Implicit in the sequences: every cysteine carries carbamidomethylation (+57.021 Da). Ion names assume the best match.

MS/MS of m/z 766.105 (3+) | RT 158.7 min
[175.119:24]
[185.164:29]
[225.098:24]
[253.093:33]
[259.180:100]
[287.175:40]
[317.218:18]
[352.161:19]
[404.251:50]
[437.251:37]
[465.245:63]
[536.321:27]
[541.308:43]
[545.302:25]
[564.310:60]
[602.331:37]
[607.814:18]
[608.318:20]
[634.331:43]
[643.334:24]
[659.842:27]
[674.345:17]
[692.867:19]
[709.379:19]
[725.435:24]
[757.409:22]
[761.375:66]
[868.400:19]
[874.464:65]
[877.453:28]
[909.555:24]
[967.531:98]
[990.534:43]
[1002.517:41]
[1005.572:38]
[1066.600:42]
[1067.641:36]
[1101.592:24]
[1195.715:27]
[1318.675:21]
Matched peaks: [(175.12, "y1"), (545.30, "y4"), (674.35, "y5"), (761.38, "y6"), (874.46, "y7"), (1002.52, "y8"), (1101.59, "y9"), (1005.57, "y17^2"), (287.18, "b2"), (1195.72, "b10"), (259.18, "a2")]
ID: [+26.0157]-LFTTVRPLIQVQLSEEQIR 0.80

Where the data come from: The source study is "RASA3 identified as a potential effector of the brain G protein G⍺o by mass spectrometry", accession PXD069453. This sample is of Mus musculus origin. Experimental condition: material: whole brain lysate immunoprecipitate; treatment: control IgG IP; extract: gel plug in-gel tryptic digest. Digestion enzyme: trypsin. Instrument = Q Exactive Plus; fragmentation = HCD.